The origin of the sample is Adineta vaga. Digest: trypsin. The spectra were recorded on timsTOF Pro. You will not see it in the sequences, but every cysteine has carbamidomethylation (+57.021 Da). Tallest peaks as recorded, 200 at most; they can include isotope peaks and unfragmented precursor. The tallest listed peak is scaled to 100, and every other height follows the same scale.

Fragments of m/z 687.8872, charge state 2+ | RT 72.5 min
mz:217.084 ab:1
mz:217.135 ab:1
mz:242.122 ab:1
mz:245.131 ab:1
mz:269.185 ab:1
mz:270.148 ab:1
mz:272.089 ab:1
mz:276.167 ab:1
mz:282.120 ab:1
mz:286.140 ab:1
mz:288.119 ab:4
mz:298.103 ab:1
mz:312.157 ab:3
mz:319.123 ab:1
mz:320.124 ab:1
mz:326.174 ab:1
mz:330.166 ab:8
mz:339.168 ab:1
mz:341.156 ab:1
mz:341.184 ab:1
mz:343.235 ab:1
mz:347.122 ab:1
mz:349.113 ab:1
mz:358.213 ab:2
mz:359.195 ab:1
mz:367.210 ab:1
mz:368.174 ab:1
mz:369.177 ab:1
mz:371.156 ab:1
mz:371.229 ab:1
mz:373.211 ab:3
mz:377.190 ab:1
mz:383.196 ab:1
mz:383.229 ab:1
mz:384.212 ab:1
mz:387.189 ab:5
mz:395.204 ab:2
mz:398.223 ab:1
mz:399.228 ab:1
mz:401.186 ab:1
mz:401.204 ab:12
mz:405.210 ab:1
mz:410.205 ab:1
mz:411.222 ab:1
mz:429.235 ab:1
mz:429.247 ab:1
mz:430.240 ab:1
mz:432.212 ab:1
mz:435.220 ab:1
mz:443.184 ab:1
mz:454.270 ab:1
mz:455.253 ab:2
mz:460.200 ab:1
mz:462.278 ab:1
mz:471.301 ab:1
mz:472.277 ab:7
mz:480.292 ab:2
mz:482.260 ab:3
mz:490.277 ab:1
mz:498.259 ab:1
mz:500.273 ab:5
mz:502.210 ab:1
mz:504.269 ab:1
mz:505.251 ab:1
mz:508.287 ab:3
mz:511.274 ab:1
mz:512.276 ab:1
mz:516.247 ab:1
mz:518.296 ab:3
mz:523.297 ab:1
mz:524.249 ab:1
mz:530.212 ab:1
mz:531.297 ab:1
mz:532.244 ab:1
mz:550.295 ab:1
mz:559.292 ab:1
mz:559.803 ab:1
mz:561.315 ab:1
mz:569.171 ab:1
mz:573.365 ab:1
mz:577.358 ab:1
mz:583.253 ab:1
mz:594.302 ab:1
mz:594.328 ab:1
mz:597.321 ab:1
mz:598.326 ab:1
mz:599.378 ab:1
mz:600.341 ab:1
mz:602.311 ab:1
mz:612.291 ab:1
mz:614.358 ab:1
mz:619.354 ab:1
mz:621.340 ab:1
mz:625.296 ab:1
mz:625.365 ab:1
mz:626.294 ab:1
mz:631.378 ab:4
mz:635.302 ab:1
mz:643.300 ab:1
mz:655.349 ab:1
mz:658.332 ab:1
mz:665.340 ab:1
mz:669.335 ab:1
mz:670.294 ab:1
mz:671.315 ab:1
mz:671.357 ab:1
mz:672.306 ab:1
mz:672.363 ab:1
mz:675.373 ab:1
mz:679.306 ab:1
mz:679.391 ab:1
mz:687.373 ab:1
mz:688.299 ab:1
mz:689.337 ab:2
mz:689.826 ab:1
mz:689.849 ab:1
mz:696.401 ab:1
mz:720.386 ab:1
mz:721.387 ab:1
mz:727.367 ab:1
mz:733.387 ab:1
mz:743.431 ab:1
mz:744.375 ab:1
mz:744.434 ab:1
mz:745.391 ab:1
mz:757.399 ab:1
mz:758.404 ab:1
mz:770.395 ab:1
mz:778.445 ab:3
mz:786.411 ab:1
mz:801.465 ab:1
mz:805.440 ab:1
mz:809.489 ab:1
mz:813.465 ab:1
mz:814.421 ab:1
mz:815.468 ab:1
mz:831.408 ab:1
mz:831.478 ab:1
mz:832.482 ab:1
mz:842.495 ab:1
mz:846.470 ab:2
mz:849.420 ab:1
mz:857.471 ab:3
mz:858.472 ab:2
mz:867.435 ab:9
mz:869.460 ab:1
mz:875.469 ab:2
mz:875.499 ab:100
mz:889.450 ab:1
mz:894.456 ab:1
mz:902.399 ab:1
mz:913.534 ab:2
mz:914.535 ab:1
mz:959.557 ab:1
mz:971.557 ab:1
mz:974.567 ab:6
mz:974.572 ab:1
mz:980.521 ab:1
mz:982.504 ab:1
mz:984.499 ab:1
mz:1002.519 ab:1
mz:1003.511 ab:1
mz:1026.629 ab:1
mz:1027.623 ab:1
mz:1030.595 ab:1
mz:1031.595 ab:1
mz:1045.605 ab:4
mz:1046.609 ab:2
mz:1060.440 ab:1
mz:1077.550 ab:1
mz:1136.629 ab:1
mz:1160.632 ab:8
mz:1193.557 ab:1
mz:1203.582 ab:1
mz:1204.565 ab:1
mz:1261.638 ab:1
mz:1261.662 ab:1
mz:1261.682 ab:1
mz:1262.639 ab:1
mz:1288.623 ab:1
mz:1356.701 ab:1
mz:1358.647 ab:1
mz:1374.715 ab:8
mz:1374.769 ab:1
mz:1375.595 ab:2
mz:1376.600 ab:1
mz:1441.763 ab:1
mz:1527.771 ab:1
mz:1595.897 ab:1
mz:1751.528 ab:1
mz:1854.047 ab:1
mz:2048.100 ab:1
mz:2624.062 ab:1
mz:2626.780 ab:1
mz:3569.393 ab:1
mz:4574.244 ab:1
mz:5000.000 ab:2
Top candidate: LTDAVPFLLETR
ID confidence: firm, 99%
Could also be: none
Molecular formula: C63H103N15O19 | Monoisotopic mass: 1373.7555 Da | Intensity explained: 66% | Bond coverage: 10 of 11 | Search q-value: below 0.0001
Ion assignments: 217.135 = PF-CO internal | 245.131 = PF internal | 276.167 = y_2 | 286.140 = DAV internal | 288.119 = TDA internal | 312.157 = b_3-H2O | 330.166 = b_3 | 358.213 = PFL internal | 373.211 = a_4 | 383.196 = b_4-H2O | 387.189 = TDAV internal | 401.204 = b_4 | 405.210 = y_3 | 429.247 = y_7-H2O^2 | 472.277 = a_5 | 482.260 = b_5-H2O | 500.273 = b_5 | 518.296 = y_4 | 597.321 = b_6 | 598.326 = b_6 M+1 | 600.341 = PFLLE internal | 614.358 = y_5-NH3 | 631.378 = y_5 | 778.445 = y_6 | 857.471 = b_8 | 858.472 = b_8 M+1 | 875.499 = y_7 | 974.567 = y_8 | 1045.605 = y_9 | 1046.609 = y_9 M+1 | 1160.632 = y_10 | 1261.682 = y_11 | 1374.769 = p